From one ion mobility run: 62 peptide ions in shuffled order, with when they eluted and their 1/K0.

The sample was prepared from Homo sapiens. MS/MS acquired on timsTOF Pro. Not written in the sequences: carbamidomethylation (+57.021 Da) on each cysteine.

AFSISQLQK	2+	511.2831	46.8	0.862
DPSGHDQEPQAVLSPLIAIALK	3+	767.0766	97.7	0.917
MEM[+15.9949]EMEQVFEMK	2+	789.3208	63.6	1.071
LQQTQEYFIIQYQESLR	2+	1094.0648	75.6	1.217
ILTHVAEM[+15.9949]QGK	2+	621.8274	20.6	0.932
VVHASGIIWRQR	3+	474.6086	38.0	0.768
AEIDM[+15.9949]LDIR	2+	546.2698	48.8	0.887
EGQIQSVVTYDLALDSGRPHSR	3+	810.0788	58.5	1.000
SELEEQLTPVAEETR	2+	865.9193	52.8	1.077
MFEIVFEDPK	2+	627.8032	73.9	0.969
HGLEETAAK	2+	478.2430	3.4	0.806
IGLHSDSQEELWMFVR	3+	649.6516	76.8	0.866
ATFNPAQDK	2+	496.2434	23.5	0.839
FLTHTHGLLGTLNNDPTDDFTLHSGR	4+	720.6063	63.0	0.946
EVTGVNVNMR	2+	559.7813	36.5	0.872
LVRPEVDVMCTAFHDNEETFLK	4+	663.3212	71.7	0.936
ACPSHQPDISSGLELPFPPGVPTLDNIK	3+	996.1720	92.1	1.055
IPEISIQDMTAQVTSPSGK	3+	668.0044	76.1	0.930
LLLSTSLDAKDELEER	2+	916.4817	60.5	1.194
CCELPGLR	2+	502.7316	40.0	0.837
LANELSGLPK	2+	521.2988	44.8	0.858
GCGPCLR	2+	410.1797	18.1	0.763
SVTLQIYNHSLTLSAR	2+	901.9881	63.8	1.177
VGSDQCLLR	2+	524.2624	32.4	0.843
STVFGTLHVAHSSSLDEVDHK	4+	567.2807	45.8	0.880
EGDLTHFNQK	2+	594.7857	24.7	0.897
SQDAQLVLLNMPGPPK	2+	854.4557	73.1	1.081
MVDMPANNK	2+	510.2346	25.7	0.832
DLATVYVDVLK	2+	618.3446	80.0	0.957
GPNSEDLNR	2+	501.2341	15.7	0.828
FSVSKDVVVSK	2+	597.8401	28.1	0.920
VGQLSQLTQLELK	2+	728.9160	67.8	1.021
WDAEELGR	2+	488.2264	40.9	0.816
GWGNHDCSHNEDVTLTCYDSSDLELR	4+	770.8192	58.1	0.875
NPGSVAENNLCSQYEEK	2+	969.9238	39.0	1.120
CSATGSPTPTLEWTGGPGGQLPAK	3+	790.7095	63.2	0.939
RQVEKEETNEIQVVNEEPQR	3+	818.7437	33.0	0.922
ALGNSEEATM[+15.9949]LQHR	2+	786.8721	27.1	1.084
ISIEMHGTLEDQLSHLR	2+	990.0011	65.1	1.244
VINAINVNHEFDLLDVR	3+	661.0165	78.5	0.917
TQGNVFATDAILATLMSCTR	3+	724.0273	102.5	0.959
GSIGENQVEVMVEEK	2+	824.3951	54.3	1.055
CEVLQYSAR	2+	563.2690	34.2	0.919
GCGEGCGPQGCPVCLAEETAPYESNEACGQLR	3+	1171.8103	62.8	1.082
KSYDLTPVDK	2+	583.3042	28.5	0.895
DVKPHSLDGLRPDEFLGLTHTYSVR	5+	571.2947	70.6	0.938
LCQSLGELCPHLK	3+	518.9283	50.0	0.841
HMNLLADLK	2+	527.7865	49.0	0.912
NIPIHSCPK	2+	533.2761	19.8	0.890
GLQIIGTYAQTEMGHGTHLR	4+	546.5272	55.5	0.828
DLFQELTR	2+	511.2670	69.0	0.869
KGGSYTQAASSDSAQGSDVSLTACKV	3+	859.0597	41.4	0.987
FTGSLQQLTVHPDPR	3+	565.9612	50.1	0.878
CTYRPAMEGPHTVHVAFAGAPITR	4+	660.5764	49.6	0.955
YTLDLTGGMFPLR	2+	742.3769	88.7	1.015
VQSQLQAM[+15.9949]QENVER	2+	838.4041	29.6	1.037
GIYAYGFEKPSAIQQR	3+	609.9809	49.5	0.923
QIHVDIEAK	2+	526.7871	31.7	0.919
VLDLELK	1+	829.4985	52.8	1.192
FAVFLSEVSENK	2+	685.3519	65.8	0.987
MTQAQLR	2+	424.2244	17.9	0.809
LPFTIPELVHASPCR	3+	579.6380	75.6	0.872